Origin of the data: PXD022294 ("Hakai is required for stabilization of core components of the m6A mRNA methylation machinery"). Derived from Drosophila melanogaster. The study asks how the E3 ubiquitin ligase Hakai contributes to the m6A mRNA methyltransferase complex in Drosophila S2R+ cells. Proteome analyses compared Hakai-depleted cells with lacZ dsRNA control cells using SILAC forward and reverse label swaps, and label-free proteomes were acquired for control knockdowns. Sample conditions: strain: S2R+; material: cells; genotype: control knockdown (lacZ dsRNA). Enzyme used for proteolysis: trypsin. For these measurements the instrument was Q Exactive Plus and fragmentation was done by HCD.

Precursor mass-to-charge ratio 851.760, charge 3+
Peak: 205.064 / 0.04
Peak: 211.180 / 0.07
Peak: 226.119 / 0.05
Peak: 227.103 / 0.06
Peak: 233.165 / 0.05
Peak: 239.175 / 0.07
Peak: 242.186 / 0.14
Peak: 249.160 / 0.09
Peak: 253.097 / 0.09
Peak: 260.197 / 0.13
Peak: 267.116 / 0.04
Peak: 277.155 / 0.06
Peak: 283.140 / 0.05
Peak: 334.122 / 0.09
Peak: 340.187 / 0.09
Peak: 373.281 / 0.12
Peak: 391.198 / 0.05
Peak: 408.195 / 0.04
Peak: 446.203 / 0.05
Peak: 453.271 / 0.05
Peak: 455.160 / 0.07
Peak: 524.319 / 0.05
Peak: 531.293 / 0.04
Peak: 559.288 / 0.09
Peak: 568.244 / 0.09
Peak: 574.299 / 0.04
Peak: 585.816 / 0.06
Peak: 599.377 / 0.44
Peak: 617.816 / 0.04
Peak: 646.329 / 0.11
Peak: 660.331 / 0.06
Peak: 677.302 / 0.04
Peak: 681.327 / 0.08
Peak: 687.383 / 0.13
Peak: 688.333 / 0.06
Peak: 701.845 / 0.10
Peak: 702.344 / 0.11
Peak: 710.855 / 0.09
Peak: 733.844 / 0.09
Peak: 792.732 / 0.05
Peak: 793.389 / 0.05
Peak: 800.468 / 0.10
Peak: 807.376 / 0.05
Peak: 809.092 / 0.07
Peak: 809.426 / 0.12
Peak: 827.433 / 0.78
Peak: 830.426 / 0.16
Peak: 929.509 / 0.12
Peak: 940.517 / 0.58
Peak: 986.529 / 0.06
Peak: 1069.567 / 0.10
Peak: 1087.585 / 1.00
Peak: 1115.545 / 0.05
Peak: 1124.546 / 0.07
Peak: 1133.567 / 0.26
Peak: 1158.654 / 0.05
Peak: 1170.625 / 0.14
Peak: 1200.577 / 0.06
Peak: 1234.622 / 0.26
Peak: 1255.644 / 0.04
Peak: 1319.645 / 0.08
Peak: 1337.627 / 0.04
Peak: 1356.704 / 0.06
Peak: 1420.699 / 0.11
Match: IKGPQYLEGM(ox)WM(ox)FIC(nem)PELLK
Conf.: very high
Modified residues: oxidation on M10, oxidation on M12 and N-ethylmaleimide on C15
Elemental formula: C119H181N25O31S3
Calculated monoisotopic mass: 2552.2517 Da
Intensity explained: 84%
Bonds covered: 14 of 19
Protein: FI07923p (Karybeta3, Q9VN44)
Position in protein: 737-756
Taxon: Drosophila melanogaster
Peak annotations: 205.064 (internal-GM(ox)); 226.119 (internal-PQ); 227.103 (internal-PE); 242.186 (b2); 249.160 (internal-YL-CO); 260.197 (y2); 277.155 (internal-YL); 283.140 (internal-GPQ); 334.122 (internal-M(ox)W); 340.187 (internal-PEL); 373.281 (y3); 408.195 (internal-M(ox)FI); 446.203 (internal-GPQY); 453.271 (internal-PELL); 455.160 (internal-C(nem)PE); 524.319 (b5); 568.244 (internal-IC(nem)PE); 585.816 (y9-CH4SO++); 599.377 (y5); 617.816 (y9++); 660.331 (b11++); 687.383 (b6); 688.333 (internal-PQYLEG); 701.845 (y10-H2O++); 702.344 (y10-NH3++); 710.855 (y10++); 733.844 (b12++); 800.468 (b7); 807.376 (b13++); 809.426 (y6-H2O); 827.433 (y6); 830.426 (precursor-CH4SO+++); 929.509 (b8); 940.517 (y7); 986.529 (b9); 1069.567 (y8-H2O); 1087.585 (y8); 1133.567 (b10); 1170.625 (y9-CH4SO); 1234.622 (y9); 1255.644 (b11-CH4SO); 1319.645 (b11); 1356.704 (y10-CH4SO); 1420.699 (y10)